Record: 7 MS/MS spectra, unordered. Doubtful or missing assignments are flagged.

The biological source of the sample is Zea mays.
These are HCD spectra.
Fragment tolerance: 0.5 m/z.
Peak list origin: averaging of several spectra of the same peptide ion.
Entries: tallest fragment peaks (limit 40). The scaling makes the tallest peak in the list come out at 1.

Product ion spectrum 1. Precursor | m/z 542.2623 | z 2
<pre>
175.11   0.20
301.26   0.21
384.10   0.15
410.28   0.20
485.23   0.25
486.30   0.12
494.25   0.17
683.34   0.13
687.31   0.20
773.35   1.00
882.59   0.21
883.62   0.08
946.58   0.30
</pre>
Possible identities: {"M[+15.9949]VSNSLAM[+15.9949]AK": "60%", "anything else": "40%"}
Fragment matches:
410.28  y8-H2O++

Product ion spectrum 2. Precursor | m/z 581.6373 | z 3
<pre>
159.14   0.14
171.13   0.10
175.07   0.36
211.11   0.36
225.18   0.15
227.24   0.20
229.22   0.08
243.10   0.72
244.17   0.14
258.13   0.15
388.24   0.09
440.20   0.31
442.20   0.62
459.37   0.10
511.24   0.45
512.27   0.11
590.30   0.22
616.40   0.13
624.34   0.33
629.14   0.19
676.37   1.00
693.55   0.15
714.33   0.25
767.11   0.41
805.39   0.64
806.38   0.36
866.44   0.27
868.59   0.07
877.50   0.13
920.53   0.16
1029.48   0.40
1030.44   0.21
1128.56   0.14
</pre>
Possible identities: {"PIFEQVYNQLAHQR": "99%"}
Chemical formula: C79H119N23O22
Monoisotopic mass: 1741.8900 Da
Explained intensity: 45%
Order not shown by the fragments: P1-I2, N8-Q9, H12-Q13
Fragment matches:
511.24  y4
767.11  y12++
1029.48  y8
211.11  b2
175.07  y1
624.34  y5
440.20  y3
866.44  y7
714.33  b6
1030.44  y8 13C
629.14  y10++
693.55  y11++
1128.56  y9
877.50  b7
512.27  y4 13C

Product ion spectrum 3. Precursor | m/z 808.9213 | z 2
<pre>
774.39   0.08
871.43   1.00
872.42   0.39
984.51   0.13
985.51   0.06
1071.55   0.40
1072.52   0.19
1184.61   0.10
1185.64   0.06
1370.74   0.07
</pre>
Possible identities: {"M[+15.9949]VDAISLPPPELYR": "90%"}
Chemical formula: C73H117N17O22S
Monoisotopic mass: 1615.8280 Da
Explained intensity: 100%
Order not shown by the fragments: M1-V2, D3-A4, P9-R14
Fragment matches:
871.43  y7
1071.55  y9
872.42  y7 13C
1072.52  y9 13C
984.51  y8
1184.61  y10
774.39  y6
1370.74  y12
1185.64  y10 13C
985.51  y8 13C

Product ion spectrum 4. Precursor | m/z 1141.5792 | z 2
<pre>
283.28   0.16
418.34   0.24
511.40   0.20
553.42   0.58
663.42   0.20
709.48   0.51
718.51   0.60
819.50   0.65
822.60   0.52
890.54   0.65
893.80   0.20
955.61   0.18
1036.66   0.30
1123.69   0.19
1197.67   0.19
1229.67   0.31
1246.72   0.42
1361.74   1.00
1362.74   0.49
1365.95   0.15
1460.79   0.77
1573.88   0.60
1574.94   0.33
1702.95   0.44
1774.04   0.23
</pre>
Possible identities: {"PTAPAAAELVDQDLATATQEAAK": "90%"}
Chemical formula: C97H160N26O37
Monoisotopic mass: 2281.1438 Da
Explained intensity: 80%
Order not shown by the fragments: P1-A6, Q12-L14, A17-Q19, E20-K23
Fragment matches:
1361.74  y13
1460.79  y14
890.54  y9
819.50  y8
1573.88  y15
718.51  y7
822.60  b9
709.48  b8
1362.74  y13 13C
1702.95  y16
1246.72  y12
1574.94  y15 13C
1229.67  y12-NH3
1036.66  b11
418.34  y4
1774.04  y17

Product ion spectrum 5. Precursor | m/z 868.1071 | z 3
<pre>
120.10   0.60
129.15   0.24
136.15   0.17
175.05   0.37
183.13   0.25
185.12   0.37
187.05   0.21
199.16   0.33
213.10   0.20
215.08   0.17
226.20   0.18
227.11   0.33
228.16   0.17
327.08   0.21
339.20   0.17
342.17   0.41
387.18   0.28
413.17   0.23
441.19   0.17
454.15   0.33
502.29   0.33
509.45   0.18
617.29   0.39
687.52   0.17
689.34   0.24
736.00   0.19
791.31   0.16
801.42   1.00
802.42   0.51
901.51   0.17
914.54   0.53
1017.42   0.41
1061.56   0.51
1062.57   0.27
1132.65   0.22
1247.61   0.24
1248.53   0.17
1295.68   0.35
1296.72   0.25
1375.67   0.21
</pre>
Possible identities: {"LLDVADENM[+15.9949]PLQDAFLLADDVLR": "99%"}
Chemical formula: C114H184N28O39S
Monoisotopic mass: 2601.2996 Da
Explained intensity: 68%
Order not shown by the fragments: A5-M9, P10-L11, L17-A18, V21-L22
Fragment matches:
801.42  y7
120.10  imm(F)
914.54  y8
802.42  y7 13C
1061.56  y9
342.17  b3
1017.42  b9
617.29  y5
175.05  y1
199.16  a2
227.11  b2
502.29  y4
387.18  y3
1062.57  y9 13C
1247.61  y11
413.17  a4
1132.65  y10
1375.67  y12
736.00  b13++ or y13-H2O++
509.45  b9++
901.51  b16++
1248.53  y11 13C
441.19  b4

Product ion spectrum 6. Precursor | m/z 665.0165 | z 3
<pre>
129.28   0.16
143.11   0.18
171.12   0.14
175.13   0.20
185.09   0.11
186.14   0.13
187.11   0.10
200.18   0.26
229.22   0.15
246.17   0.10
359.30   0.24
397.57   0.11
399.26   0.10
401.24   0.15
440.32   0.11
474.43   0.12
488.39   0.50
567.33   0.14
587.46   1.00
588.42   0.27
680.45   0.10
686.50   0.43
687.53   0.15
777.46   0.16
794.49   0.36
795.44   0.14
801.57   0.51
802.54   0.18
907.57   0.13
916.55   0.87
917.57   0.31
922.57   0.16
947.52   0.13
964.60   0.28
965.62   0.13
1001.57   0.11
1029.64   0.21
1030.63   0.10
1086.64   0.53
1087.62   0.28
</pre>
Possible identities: {"N[+0.9840]IK[+42.0106]HSGNIGLDDVVEIAR": "98%"}
Chemical formula: C85H141N25O30
Monoisotopic mass: 1992.0276 Da
Explained intensity: 84%
Order not shown by the fragments: N1-I2, H4-G6
Fragment matches:
587.46  y5
916.55  y8
1086.64  y10
801.57  y7
488.39  y4
686.50  y6
794.49  b7
917.57  y8 13C
1087.62  y10 13C
964.60  b9
588.42  y5 13C
200.18  b3++
359.30  y3
1029.64  y9
175.13  y1
802.54  y7 13C
777.46  b7-NH3
229.22  b2
401.24  y7++
687.53  y6 13C
795.44  b7 13C
907.57  b8
965.62  b9 13C
947.52  b9-NH3
246.17  y2
1030.63  y9 13C
399.26  b3
680.45  b6

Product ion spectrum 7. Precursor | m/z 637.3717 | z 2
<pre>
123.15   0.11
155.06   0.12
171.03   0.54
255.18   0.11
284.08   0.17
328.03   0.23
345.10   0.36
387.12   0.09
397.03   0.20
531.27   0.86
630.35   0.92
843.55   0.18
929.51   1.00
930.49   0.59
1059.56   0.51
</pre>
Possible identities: {"NTESVIVTGLIK": "90%"}
Chemical formula: C56H100N14O19
Monoisotopic mass: 1272.7289 Da
Explained intensity: 66%
Order not shown by the fragments: N1-E3, S4-I6, T8-K12
Fragment matches:
929.51  y9
630.35  y6
531.27  y5
930.49  y9 13C
345.10  b3
328.03  b3-NH3